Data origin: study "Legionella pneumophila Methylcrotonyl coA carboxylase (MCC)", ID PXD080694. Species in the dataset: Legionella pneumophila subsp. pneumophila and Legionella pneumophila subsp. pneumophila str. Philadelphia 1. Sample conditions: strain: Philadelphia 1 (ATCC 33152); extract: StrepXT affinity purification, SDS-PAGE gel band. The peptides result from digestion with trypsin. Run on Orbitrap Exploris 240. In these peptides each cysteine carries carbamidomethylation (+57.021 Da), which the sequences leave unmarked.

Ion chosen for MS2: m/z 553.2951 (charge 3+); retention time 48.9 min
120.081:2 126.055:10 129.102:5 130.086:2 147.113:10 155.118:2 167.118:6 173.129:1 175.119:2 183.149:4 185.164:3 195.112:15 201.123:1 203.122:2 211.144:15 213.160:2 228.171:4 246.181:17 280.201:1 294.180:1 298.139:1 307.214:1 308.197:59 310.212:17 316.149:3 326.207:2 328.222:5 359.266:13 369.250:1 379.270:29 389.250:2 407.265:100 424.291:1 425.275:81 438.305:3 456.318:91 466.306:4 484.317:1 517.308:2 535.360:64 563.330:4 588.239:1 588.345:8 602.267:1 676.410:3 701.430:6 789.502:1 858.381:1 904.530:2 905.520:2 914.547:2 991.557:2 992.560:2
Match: VMGGEQAANVLAQITR (very likely)
Modifications: none
Monoisotopic mass: 1656.8617 Da
Precursor mass error: +1.0 ppm
Intensity explained: 4%
Backbone bonds with an ion: 8 of 15
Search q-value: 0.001
Protein match: Propionyl CoA carboxylase beta subunit (lpg1827, Q5ZUH1)
Position in protein: 444-459
Protein's organism: Legionella pneumophila
Neutral mass: 1656.863 Da
Cleavage: one end was not made by the enzyme
Ion assignments: 175.12 (y1); 203.12 (a2); 389.25 (y3); 517.31 (y4); 588.35 (y5); 602.27 (b6); 701.43 (y6); 858.38 (b9); 914.55 (y8)